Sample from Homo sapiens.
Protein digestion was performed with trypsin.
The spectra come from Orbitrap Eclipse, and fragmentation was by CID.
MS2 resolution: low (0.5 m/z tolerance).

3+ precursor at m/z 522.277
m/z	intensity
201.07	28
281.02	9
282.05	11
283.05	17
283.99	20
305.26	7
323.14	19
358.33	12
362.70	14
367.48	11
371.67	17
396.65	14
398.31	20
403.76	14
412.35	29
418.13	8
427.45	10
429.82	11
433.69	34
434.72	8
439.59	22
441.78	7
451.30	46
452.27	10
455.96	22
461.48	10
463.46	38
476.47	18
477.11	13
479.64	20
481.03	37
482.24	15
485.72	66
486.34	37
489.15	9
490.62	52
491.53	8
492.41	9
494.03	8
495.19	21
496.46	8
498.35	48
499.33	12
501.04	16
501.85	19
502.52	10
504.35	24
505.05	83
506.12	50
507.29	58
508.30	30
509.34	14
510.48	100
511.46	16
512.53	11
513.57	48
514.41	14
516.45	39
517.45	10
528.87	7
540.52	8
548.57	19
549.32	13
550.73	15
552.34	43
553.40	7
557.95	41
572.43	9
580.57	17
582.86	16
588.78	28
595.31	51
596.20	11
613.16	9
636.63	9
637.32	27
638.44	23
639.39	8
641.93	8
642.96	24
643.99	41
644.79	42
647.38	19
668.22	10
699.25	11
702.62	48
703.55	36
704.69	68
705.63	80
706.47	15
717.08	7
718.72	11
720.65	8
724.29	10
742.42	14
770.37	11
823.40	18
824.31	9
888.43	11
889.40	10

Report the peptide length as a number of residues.
Residues: 8.

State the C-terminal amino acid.
Lysine (K)

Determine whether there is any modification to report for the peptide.
Yes. On the peptide: a TMTpro tag on the N-terminus, oxidation on M2, oxidation on M5 and a TMTpro tag on K8.

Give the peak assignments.
mz,ion
451.30,y1
595.31,y3
742.42,y4
371.67,y4^2+
637.32,b3
823.40,b4
412.35,b4^2+
485.72,b5^2+
557.95,b7^2+
516.45,parent-H2O^3+
452.27,y1 13C
596.20,y3 13C
824.31,b4 13C

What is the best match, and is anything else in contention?
- [TMTpro]-AM[Oxidation]NWM[Oxidation]SGK[TMTpro] (prob. 0.95)

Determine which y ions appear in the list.
y1, y3 and y4.

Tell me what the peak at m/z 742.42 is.
The peak at m/z 742.42 comes from y4, that is, the last 4 residues (MSGK), charge 1+.